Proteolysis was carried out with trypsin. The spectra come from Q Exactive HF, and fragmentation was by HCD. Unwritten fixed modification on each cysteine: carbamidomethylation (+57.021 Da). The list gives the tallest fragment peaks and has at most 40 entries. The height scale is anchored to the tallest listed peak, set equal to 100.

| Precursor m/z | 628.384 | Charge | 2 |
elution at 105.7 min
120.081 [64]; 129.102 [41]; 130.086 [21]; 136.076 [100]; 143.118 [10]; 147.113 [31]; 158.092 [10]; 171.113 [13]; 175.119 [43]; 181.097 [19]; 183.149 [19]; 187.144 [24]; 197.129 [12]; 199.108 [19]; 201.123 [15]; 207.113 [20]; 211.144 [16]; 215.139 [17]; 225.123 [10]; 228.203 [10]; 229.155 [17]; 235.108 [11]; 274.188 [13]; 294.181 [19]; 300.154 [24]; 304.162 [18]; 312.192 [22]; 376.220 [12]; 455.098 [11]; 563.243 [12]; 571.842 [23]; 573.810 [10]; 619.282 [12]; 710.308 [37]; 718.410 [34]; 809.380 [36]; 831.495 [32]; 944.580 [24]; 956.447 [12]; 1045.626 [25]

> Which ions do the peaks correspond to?
147.113 is y1 +K, 376.220 is y3 +TQ, 718.410 is y6 +TQL, 831.495 is y7 +I, 944.580 is y8 +L, 1045.626 is y9 +T, 571.842 is y10++ +P, 211.144 is b2 +IP, 312.192 is b3 +T, 129.102 is y1-H2O, 130.086 is y1-NH3, 294.181 is b3-H2O, 183.149 is a2

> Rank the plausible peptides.
IPTLITQLTQK, confident, 99%

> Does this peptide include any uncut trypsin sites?
The peptide contains none.